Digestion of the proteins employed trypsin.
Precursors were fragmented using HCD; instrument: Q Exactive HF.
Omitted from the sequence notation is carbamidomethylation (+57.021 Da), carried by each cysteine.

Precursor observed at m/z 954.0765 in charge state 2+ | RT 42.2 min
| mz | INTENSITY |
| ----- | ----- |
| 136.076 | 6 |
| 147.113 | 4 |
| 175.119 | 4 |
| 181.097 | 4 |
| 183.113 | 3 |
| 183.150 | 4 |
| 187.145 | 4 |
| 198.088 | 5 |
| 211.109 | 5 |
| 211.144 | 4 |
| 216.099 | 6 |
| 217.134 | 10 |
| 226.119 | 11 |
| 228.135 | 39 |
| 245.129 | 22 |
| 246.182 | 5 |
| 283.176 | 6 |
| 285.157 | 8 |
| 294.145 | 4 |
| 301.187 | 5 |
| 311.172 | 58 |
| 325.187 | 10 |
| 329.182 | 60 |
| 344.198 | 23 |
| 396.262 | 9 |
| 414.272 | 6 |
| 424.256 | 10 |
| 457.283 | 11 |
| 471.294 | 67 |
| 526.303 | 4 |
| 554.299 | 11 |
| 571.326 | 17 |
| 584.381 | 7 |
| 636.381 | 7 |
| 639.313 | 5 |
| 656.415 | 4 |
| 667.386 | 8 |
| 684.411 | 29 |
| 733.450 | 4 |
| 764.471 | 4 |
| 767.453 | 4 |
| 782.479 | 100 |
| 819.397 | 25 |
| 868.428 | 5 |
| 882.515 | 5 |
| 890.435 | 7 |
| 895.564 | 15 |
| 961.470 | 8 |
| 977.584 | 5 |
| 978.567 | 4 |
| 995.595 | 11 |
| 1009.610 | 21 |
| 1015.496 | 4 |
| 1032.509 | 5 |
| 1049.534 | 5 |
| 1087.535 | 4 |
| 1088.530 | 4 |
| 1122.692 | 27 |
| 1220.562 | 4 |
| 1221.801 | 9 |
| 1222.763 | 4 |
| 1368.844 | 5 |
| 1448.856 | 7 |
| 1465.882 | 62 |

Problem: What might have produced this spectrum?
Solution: LNTLPFVLNIPTLPQVK (99%)

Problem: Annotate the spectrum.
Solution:
* 782.479 = y(7)
* 471.294 = y(4)
* 1465.882 = y(13)
* 329.182 = b(3)
* 311.172 = b(3)-H2O
* 228.135 = b(2)
* 684.411 = int. PFVLNI
* 1122.692 = y(10)
* 344.198 = int. PFV
* 245.129 = int. PF
* 1009.610 = y(9)
* 571.326 = int. PFVLN
* 895.564 = y(8)
* 457.283 = int. LPFV
* 226.119 = int. PQ
* 424.256 = b(4)-H2O
* 217.134 = int. PF-CO
* 325.187 = int. NIP
* 1448.856 = y(13)-NH3
* 584.381 = y(5)
* 216.099 = int. NT
* 198.088 = int. NT-H2O
* 301.187 = a(3)
* 211.109 = b(2)-NH3
* 246.182 = y(2)
* 733.450 = y(13)++
* 767.453 = b(7)-H2O
* 764.471 = y(7)-H2O
* 183.150 = int. LP-CO
* 211.144 = int. LP
* 147.113 = y(1)

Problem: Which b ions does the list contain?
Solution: b2 and b3.

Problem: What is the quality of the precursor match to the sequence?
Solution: Theoretical m/z 954.0719; mass error +4.9 ppm.

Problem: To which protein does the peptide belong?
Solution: Apolipoprotein B (APOB, A0A452SJS0, Ursus americanus), residues 3638 to 3654; the same sequence is also encoded elsewhere (other genes: 1).

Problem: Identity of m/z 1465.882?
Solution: m/z 1465.882 is identified as y(13), representing the last 13 residues (PFVLNIPTLPQVK), charge 1+.